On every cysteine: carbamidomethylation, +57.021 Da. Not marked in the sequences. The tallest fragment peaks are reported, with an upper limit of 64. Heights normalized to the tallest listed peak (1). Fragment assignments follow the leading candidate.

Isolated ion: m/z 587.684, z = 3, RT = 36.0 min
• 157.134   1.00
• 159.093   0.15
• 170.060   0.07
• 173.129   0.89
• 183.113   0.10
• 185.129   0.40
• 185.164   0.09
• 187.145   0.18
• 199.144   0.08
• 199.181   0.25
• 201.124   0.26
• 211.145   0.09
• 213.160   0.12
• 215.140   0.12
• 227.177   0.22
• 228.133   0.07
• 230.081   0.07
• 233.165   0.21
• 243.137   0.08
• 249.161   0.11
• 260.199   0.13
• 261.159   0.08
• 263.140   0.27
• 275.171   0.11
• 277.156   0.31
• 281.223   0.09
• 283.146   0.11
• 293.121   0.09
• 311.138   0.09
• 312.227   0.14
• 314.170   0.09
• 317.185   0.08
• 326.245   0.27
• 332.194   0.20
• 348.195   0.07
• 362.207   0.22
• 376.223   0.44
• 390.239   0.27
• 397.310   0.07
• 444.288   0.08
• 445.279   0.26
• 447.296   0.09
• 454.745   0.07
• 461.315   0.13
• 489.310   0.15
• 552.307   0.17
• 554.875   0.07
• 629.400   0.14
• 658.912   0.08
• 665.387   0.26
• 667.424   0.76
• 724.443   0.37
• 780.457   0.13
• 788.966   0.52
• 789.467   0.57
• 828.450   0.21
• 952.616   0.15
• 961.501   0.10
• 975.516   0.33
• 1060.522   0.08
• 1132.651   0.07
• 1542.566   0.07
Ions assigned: 157.134 -> a2; 185.129 -> b2; 201.124 -> y2-NH3; 228.133 -> internal-LGG; 275.171 -> y3; 314.170 -> b3; 332.194 -> y4; 445.279 -> y5; 629.400 -> y7; 658.912 -> y13-NH3(2+); 667.424 -> y13(2+); 724.443 -> y14(2+); 780.457 -> y15-NH3(2+); 788.966 -> y15(2+); 789.467 -> y15(2+)+i; 952.616 -> y10; 1132.651 -> b10
Interpretation: ALENPQRPLLAILGGAK - almost certain, 99%
Modified residues: none; Molecular formula: C79H137N23O22; Explained intensity: 41%; Cleavages seen: 8 of 16; Neutral mass: 1760.030 Da; Stretches of unproven order: A1-L2, P5-R7, P8-L10, A11-I12, G15-K17

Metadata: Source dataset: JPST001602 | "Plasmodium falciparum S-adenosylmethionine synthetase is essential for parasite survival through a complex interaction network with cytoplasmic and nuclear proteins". Recorded for this sample: organism: Plasmodium falciparum; strain: NF54; extract: streptavidin pull-down of biotinylated proteins; method: nanoLC-MS/MS Orbitrap Exploris 480 DDA positive mode. Peptides were produced with trypsin as the protease. Fragmentation method: HCD.